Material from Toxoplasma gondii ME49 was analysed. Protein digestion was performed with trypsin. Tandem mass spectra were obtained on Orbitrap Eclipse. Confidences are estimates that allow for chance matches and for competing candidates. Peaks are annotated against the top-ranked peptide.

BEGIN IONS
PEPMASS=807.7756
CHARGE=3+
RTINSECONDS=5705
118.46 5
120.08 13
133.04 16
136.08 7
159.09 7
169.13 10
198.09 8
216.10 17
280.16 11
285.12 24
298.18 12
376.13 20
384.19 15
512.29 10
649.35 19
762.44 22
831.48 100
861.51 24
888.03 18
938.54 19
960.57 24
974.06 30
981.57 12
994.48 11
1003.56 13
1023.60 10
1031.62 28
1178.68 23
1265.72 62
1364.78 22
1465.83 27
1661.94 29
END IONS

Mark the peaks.
y4 512.29
y5 +H 649.35
y6 +L 762.44
y7 +V 861.51
y8 +V 960.57
y9 +A 1031.62
y10 +F 1178.68
y11 +S 1265.72
y12 +V 1364.78
y13 +T 1465.83
y15 +PV 1661.94
y15++ 831.48
y16++ +L 888.03
y17++ +T 938.54
y18++ +A 974.06
y19++ +V 1023.60
b2 +TN 216.10
b3 +C[Carbamidomethyl] 376.13
b2-H2O 198.09
internal PVT-H2O 280.16
internal PVT 298.18
imm. F 120.08
imm. C(cam) 133.04

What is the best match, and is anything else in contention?
1. TNC[Carbamidomethyl]VATLPVTVSFAVVLHHVTR (confidence 0.99)

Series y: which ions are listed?
y4, y5, y6, y7, y8, y9, y10, y11, y12, y13, y15, y16, y17, y18 and y19.